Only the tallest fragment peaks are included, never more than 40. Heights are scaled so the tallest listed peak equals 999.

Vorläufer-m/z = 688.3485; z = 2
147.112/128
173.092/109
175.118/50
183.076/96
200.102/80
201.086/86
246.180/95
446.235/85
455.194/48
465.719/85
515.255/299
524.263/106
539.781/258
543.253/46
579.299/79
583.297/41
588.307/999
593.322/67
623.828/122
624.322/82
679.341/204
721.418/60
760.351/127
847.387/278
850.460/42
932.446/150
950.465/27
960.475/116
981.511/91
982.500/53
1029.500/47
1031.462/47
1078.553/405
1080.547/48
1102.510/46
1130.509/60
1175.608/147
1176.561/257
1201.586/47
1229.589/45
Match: EAPPMEKPEVVK + a sodium ion in place of a proton (+21.982 Da) (site open)
Chance of being right: 90%
Other possibilities: -
Assignments:
  147.112 y1
  173.092 a2
  183.076 b2-H2O
  201.086 b2
  246.180 y2
  455.194 internal PPME
  539.781 y9²⁺
  579.299 y10-H2O²⁺
  588.307 y10²⁺
  593.322 y5
  623.828 y11²⁺
  679.341 p-H2O²⁺
  721.418 y6
  850.460 y7
  981.511 y8
  1078.553 y9
  1130.509 b10
  1175.608 y10
  1201.586 a11
  1229.589 b11

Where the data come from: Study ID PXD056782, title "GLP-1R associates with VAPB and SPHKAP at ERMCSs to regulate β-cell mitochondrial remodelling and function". Species of origin: Rattus norvegicus. The study asks how the activated GLP-1 receptor in pancreatic beta cells links to mitochondrial remodelling. Anti-FLAG co-immunoprecipitates from rat INS-1 832/3 cells stably expressing SNAP/FLAG-tagged human GLP-1R were analysed by label-free LC-MS/MS to define receptor interactors under vehicle versus brief agonist stimulation. Recorded for this sample: material: beta cell line (insulinoma cells); extract: anti-FLAG co-immunoprecipitate, on-bead tryptic digest. Protease: trypsin. Instrument used: Q Exactive. Fragmentation used: HCD.